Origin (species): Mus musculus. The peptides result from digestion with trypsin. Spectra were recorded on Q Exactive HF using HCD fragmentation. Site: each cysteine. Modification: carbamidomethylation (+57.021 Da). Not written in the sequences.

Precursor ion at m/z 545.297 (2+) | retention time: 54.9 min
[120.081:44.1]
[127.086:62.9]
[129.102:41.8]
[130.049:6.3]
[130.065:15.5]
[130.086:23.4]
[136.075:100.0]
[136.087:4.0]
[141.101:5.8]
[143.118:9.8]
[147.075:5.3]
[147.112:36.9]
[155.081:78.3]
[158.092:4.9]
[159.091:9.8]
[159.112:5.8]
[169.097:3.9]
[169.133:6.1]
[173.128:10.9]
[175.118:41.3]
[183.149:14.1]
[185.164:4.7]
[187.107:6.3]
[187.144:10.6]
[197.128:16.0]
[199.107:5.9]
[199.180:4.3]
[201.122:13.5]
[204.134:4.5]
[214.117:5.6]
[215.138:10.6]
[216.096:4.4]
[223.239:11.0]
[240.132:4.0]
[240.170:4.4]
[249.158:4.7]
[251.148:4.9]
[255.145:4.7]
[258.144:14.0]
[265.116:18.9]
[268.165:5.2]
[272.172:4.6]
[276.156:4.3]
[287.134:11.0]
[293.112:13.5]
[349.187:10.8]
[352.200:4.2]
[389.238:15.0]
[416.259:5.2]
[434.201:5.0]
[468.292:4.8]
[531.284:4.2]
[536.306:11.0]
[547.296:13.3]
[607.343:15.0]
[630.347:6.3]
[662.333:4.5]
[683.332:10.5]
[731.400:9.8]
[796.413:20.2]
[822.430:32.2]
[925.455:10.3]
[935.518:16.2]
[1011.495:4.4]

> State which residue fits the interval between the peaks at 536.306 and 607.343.
The separation is 71.037, consistent with alanine (A) at residue mass 71.037.

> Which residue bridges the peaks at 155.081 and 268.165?
The gap amounts to 113.084; the matching residue is leucine or isoleucine (L/I) at residue mass 113.084.

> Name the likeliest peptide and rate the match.
GPLSQAFLEK
Confidence in the match: 0.99

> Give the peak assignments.
120.081 -> Imm-F | 127.086 -> a2+ | 129.102 -> y1-H2O+ | 130.086 -> y1-NH3+ | 147.112 -> y1+ | 155.081 -> b2+ | 240.170 -> a3+ | 258.144 -> y2-H2O+ | 268.165 -> b3+ | 276.156 -> y2+ | 287.134 -> internal SQA | 389.238 -> y3+ | 434.201 -> internal SQAF | 536.306 -> y4+ | 607.343 -> y5+ | 822.430 -> y7+ | 935.518 -> y8+

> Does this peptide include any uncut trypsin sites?
None present.

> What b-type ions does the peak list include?
b2 and b3.

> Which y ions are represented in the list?
y1, y2, y3, y4, y5, y7 and y8.